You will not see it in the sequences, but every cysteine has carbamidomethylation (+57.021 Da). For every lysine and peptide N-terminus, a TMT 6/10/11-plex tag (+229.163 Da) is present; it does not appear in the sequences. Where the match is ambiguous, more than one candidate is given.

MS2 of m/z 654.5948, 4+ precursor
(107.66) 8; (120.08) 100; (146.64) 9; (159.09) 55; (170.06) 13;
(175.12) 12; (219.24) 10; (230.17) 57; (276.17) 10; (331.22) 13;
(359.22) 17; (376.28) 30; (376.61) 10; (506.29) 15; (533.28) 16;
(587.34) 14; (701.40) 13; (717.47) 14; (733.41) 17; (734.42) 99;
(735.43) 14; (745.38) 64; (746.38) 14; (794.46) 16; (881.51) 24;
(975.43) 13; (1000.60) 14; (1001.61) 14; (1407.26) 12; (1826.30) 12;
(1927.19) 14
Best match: EFLDFFWDIAKPDQETR
Est. probability: 99%
Close rivals: none close
Modifications: only the fixed ones
Chemical formula: C117[13C]8H181N25[15N]2O34
Mass error: +1.1 ppm
Protein match: Myb-binding protein 1A (Mybbp1a, Q7TPV4)
Protein positions: 32-48
Protein's organism: Mus musculus
Measured neutral mass: 2614.350 Da
Residues the ladder does not order: L3-D4, D8-I9, A10-K11, P12-D13, Q14-E15
Annotated peaks: 120.08 [immonium F], 159.09 [immonium W], 175.12 [y1], 276.17 [y2], 331.22 [a1], 359.22 [b1], 506.29 [b2], 533.28 [y4], 587.34 [y8++], 701.40 [y10++], 734.42 [b4], 735.43 [b4 isotope], 745.38 [y6], 746.38 [y6 isotope], 794.46 [y11++], 881.51 [b5], 975.43 [b12-H2O++], 1000.60 [a6]

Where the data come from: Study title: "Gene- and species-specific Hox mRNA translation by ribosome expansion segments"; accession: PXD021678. In terms of species, the sample is from Mus musculus. 4xS1m aptamer RNA affinity pulldown from cryomilled lysates, RNase A elution, reduction/alkylation, trypsin digestion, C18 desalting, TMT 6plex labelling; nano-UPLC C18 180 min gradient, Orbitrap Elite data-dependent top-15 HCD. The sample: strain: FVB; material: embryo lysate; time: embryonic day 11.5; extract: 4xS1m aptamer RNA pulldown, RNase A eluate. Protease: trypsin. The fragmentation method was HCD, and the measurements were made on LTQ Orbitrap Elite. Fragment masses are of low resolution, good to about 0.5 m/z.